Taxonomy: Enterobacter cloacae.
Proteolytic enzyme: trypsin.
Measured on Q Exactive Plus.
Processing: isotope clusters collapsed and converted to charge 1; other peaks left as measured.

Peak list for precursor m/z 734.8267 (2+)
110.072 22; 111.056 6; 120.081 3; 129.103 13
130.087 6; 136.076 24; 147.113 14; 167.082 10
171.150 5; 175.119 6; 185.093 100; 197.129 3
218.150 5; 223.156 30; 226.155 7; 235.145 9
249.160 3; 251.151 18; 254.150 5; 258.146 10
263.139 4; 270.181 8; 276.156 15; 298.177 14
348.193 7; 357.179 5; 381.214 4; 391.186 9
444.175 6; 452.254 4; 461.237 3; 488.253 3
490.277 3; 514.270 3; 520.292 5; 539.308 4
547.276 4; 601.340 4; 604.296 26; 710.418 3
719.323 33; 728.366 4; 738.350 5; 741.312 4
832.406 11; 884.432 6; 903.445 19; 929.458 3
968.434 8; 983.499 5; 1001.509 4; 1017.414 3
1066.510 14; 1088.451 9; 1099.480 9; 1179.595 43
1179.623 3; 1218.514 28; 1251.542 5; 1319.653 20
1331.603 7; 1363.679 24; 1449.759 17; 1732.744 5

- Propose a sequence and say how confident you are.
  HIGGC(+57.02)TDFEAYAK, very high, 99%

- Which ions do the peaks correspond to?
  110.07 imm(H); 120.08 imm(F); 129.10 y1-H2O; 130.09 y1-NH3; 136.08 imm(Y); 147.11 y1; 218.15 y2; 223.16 a2; 251.15 b2; 381.21 y3; 452.25 y4; 728.37 y6; 1017.41 b9; 1088.45 b10; 1218.51 y11; 1331.60 y12

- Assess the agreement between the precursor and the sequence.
  The error is -4.4 ppm, given a calculated m/z of 734.8299.

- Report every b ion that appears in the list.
  b2, b9 and b10.

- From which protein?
  GrxA family glutaredoxin (HWQ14_20135, A0A4Q4AFN4), residues 68 to 80 (not unique: other genes encoding it, 2).

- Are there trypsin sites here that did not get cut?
  Zero.